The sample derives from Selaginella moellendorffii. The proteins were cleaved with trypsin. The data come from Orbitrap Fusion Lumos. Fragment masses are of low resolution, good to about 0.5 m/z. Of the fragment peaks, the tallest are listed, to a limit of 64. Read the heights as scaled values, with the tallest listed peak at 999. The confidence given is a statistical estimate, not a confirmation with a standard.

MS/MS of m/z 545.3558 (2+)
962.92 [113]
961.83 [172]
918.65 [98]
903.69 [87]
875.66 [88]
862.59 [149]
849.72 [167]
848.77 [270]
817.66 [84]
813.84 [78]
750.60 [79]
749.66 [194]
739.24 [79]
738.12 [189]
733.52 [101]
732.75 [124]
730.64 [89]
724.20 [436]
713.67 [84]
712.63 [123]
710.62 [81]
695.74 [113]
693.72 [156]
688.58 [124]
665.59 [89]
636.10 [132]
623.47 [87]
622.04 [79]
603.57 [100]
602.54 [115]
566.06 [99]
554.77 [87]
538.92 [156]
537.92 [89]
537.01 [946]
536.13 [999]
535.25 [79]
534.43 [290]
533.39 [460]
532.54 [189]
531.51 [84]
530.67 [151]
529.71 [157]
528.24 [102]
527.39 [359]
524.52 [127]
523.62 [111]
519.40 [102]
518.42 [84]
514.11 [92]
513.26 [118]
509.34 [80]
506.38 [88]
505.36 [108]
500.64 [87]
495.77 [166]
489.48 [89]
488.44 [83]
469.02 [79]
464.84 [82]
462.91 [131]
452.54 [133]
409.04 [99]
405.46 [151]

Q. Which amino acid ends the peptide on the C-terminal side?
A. Lysine, symbol K.

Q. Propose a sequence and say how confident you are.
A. KLVFIGTALK
How sure: 98%
Next best: none found

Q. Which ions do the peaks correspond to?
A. 488.44 [b4+], 489.48 [y5+], 536.13 [precursor-H2O++], 602.54 [y6+], 749.66 [y7+], 750.60 [y7+ isotope], 813.84 [b8-NH3+], 848.77 [y8+], 849.72 [y8+ isotope], 961.83 [y9+], 962.92 [y9+ isotope]

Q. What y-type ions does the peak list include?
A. y5, y6, y7, y8 and y9.

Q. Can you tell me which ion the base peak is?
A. Peak m/z 536.13 -> precursor-H2O++: the whole peptide after loss of water.

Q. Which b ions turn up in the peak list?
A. b4.

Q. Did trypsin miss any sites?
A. Total missed: 1 (after K1).